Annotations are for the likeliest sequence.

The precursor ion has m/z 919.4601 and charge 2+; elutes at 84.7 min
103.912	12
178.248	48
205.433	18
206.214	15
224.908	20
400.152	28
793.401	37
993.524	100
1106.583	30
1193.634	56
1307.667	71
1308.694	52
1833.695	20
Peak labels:
793.401 → y7
993.524 → y9 +SL
1106.583 → y10 +L
1193.634 → y11 +S
1307.667 → y12 +N
400.152 → b4-H2O
Possible peptides:
#1 TDNSLNSLSLSTTEISR: 90%
Modified residues: none | Formula: C74H128N22O32 | Monoisotopic mass: 1836.9065 Da | Error: -0.5 ppm | Matched intensity: 63% | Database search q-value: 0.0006 | Neutral mass: 1836.906 Da | Residues whose order the peaks leave open: T1-L5, S9-L10, S11-R17

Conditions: Experimental condition: organism: Saccharomyces cerevisiae. Protein digestion was performed with trypsin. Fragmented using HCD.